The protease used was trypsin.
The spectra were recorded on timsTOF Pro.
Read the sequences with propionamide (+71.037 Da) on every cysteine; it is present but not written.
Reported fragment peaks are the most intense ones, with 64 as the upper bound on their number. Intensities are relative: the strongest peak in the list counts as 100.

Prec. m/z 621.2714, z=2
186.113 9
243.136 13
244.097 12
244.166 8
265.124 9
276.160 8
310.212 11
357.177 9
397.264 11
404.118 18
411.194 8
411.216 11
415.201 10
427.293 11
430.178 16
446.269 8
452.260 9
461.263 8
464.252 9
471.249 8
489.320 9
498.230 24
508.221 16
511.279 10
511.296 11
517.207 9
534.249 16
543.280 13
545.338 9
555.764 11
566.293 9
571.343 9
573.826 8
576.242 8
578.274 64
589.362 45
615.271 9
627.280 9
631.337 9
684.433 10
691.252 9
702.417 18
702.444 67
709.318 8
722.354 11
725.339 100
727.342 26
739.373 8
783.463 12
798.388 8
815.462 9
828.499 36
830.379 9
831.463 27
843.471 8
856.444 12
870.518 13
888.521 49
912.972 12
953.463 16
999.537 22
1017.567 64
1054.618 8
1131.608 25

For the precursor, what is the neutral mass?
1240.528 Da, the result of (m/z minus 1.00728) times 2.

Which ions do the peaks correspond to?
m/z 578.27: y4
m/z 725.34: y5
m/z 953.46: y7
m/z 404.12: b3

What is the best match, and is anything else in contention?
* (ac)-MDDIFTQCR (confidence 95%)

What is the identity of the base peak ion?
The peak at m/z 725.339 is the ion y5, which here means the last 5 residues (FTQCR), charge 1+.

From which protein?
Scaffold protein ILK (ILK, Q13418), residues 1 to 9.

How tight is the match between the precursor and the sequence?
The deviation from the calculated m/z of 621.2681 is +5.3 ppm.